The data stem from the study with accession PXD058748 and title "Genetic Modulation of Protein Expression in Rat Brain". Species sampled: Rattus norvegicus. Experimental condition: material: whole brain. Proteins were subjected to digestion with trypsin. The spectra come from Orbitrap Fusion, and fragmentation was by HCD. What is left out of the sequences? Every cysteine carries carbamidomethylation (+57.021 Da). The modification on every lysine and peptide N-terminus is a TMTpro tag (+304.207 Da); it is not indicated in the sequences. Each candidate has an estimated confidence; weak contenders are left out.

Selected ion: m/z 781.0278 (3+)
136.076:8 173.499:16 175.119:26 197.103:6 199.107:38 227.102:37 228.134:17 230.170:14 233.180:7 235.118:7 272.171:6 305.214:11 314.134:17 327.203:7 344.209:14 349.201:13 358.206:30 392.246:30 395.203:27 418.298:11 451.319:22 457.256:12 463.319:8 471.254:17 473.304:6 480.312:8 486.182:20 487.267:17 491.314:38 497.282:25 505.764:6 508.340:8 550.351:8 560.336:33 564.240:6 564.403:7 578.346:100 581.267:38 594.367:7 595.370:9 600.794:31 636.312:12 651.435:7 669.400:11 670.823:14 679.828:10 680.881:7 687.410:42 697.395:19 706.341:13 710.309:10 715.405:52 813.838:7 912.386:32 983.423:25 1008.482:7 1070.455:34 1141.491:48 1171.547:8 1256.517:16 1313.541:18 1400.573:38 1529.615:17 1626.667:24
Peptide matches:
#1 SVSHPESGDASAMAEGEGYR, probability 99%
Modifications: only the fixed ones
Monoisotopic mass: 2340.0613 Da
Error: +0.1 ppm
Backbone bonds with an ion: 16 of 19
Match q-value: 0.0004
Measured neutral mass: 2340.062 Da
Annotation:
m/z 136.076: immonium Y
m/z 175.119: y1+
m/z 199.107: internal-PE-CO
m/z 227.102: internal-PE
m/z 235.118: internal-HP
m/z 305.214: whole tag
m/z 314.134: internal-PES
m/z 349.201: b4-H2O++
m/z 358.206: b4++
m/z 392.246: b1+
m/z 395.203: y3+
m/z 463.319: a2+
m/z 471.254: b6++
m/z 473.304: b2-H2O+
m/z 486.182: internal-PESGD
m/z 491.314: b2+
m/z 505.764: b7-H2O++
m/z 550.351: a3+
m/z 560.336: b3-H2O+
m/z 564.240: y5-NH3+
m/z 578.346: b3+
m/z 581.267: y5+
m/z 600.794: b9++
m/z 636.312: b10++
m/z 670.823: b11-H2O++
m/z 679.828: b11++
m/z 687.410: a4+
m/z 697.395: b4-H2O+
m/z 706.341: b12-H2O++
m/z 710.309: y6+
m/z 715.405: b4+
m/z 813.838: y16++
m/z 912.386: y8+
m/z 983.423: y9+
m/z 1070.455: y10+
m/z 1141.491: y11+
m/z 1256.517: y12+
m/z 1313.541: y13+
m/z 1400.573: y14+
m/z 1529.615: y15+
m/z 1626.667: y16+